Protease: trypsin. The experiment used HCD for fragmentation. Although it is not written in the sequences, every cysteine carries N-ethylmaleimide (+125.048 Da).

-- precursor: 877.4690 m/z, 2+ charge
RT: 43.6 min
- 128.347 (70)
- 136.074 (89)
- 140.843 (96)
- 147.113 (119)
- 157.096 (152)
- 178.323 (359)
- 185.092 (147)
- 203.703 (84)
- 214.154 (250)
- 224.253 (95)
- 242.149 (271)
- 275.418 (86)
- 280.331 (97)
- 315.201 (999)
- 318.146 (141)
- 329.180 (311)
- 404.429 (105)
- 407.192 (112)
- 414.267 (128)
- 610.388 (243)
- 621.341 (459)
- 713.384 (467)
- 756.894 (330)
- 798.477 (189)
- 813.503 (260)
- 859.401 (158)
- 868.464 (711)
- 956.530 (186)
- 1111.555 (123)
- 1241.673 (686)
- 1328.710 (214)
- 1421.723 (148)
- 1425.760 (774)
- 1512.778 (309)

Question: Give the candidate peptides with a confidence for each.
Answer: QLSPSPSTSASTPVVPAK (very strong)

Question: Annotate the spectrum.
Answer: 315.201 (y3) | 1425.760 (y15) | 868.464 (precursor-H2O^2+) | 1241.673 (y13) | 713.384 (y15^2+) | 621.341 (y13^2+) | 756.894 (y16^2+) | 329.180 (b3) | 1512.778 (y16) | 242.149 (b2) | 214.154 (a2) | 610.388 (y6) | 1328.710 (y14) | 798.477 (y8) | 956.530 (y10) | 157.096 (internal SP-CO) | 1421.723 (b15-H2O) | 185.092 (internal SP) | 414.267 (y4) | 147.113 (y1)